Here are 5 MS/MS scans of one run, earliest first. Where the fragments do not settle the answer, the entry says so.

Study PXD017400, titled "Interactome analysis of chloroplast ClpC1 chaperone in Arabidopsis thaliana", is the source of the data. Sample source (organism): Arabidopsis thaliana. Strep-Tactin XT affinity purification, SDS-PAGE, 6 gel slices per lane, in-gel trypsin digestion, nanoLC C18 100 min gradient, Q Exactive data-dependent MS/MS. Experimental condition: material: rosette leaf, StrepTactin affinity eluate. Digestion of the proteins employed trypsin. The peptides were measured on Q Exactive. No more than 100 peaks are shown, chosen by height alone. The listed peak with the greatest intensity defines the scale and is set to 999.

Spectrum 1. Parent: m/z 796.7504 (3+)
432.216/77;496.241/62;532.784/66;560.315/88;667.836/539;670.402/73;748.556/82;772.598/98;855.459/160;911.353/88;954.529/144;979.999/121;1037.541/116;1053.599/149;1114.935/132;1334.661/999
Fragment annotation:
667.836	y12^2+
855.459	b8
954.529	b9
1053.599	b10
1334.661	y12
ID: GQEKIIADVVPSEEFDKNAGIK as its M+1 isotope
Posterior probability: 60%
Alternatives: another sequence or form (40%)
Neutral mass: 2387.229 Da (M+1 peak)

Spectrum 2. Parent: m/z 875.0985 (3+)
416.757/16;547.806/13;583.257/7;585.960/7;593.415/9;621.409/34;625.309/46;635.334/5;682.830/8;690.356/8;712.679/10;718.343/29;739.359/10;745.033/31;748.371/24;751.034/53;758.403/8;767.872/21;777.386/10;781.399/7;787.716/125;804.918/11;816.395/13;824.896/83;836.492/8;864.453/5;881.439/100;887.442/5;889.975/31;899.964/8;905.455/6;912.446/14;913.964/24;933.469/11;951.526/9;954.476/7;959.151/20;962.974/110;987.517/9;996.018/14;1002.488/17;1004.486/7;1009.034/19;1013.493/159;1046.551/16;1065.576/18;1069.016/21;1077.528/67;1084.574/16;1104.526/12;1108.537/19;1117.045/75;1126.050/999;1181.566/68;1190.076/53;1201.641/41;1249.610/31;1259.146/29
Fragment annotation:
625.309	y11^2+
635.334	y5
682.830	y12^2+
718.343	y13^2+
751.034	y20^3+
767.872	y14^2+
824.896	y15^2+
881.439	y16^2+
962.974	y17^2+
1004.486	y18-H2O^2+
1013.493	y18^2+
1069.016	y19-NH3^2+
1077.528	y19^2+
1117.045	b20^2+
1126.050	y20^2+
1181.566	y21-NH3^2+
1190.076	y21^2+
1249.610	y11
ID: MIQPQTYLNVADNSGARELMCIR
Posterior probability: 99%
Alternatives: none
Monoisotopic mass: 2622.2716 Da
Explained intensity: 73%
Neutral mass: 2622.274 Da

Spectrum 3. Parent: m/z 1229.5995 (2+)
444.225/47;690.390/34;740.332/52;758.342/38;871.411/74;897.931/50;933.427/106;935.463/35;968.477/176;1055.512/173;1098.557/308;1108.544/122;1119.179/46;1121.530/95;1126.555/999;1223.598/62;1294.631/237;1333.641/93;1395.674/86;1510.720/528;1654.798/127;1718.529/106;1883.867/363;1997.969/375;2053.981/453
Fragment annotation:
444.225	y4-H2O
690.390	b6
897.931	b18-H2O^2+
933.427	b19-H2O^2+
968.477	b8
1055.512	b9
1098.557	a10
1108.544	b10-H2O
1126.555	b10
1223.598	b11
1294.631	b12
1395.674	b13
1510.720	b14
1654.798	b16
1883.867	b19
2053.981	b21
ID: YVLTGRYDSAPATDGSGTALGWTV
Posterior probability: 90%
Alternatives: none
Monoisotopic mass: 2457.1812 Da
Explained intensity: 81%
Neutral mass: 2457.184 Da

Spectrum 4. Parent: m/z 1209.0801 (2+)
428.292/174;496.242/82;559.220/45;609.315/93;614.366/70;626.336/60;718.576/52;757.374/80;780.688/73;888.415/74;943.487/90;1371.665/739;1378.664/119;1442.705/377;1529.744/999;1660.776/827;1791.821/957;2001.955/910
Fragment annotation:
428.292	y4
609.315	b6-NH3
626.336	b6
757.374	b7
888.415	b8
943.487	y10
1371.665	y14
1442.705	y15
1529.744	y16
1660.776	y17
1791.821	y18
2001.955	y20
ID: MGINPIMMSAGELESGNAGEPAKL
Posterior probability: 90%
Alternatives: none
Monoisotopic mass: 2416.1437 Da
Explained intensity: 92%
Neutral mass: 2416.146 Da

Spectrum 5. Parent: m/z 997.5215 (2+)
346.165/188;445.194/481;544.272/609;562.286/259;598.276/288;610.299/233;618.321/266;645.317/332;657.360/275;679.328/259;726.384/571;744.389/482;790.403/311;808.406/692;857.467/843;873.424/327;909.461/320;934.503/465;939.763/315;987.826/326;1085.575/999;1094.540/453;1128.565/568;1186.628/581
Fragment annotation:
544.272	b5
562.286	PLTYS internal
598.276	y5
645.317	b6
726.384	b7-H2O
744.389	b7
790.403	y7-H2O
808.406	y7
857.467	b8
909.461	y8
1085.575	b10
1186.628	b11
ID: SNKDVTVILDTPLTYSLD
Posterior probability: 90%
Alternatives: none
Monoisotopic mass: 1993.0256 Da
Explained intensity: 60%
Neutral mass: 1993.028 Da